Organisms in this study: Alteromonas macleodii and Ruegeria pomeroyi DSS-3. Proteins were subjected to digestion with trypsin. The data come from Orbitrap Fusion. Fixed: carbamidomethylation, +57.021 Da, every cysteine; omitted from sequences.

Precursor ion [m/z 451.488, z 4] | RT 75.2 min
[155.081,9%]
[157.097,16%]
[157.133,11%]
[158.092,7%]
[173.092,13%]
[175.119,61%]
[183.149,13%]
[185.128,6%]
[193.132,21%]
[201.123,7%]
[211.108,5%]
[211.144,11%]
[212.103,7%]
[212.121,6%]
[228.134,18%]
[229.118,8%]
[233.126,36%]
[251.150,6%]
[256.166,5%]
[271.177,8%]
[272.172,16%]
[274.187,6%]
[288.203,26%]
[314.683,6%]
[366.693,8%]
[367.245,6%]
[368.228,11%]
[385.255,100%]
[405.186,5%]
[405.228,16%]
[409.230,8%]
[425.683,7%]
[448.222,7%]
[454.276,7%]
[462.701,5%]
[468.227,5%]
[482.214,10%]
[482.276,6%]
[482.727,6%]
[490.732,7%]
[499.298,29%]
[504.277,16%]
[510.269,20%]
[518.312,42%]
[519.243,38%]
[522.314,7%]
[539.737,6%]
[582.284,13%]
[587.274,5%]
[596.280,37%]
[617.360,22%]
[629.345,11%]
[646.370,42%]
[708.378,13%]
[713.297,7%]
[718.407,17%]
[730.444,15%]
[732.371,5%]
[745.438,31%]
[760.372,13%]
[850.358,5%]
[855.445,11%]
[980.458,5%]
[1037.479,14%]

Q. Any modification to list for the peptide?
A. Modifications to report: none.

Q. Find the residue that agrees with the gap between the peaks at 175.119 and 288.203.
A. Difference 113.084, in line with leucine or isoleucine (L/I) (residue mass 113.084).

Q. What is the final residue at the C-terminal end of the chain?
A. Arginine (R).

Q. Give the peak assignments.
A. y3 at 385.255; y1 at 175.119; b10++ at 519.243; b12++ at 596.280; y4 at 499.298; y2 at 288.203; y3++ at 193.132; int LN at 228.134; b10 at 1037.479; int PL-CO at 183.149; b7 at 760.372; y3-NH3 at 368.228; int PL at 211.144; int GP at 155.081; b2 at 229.118; y2-NH3 at 271.177; b9++ at 490.732; int NP at 212.103; a2 at 201.123; y1-NH3 at 158.092; int LH at 251.150; y4-NH3 at 482.276; y3-H2O at 367.245; b2-H2O at 211.108; b9 at 980.458; b12-H2O++ at 587.274

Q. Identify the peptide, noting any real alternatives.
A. IDLHSGHYGGPGLNPLR (99%)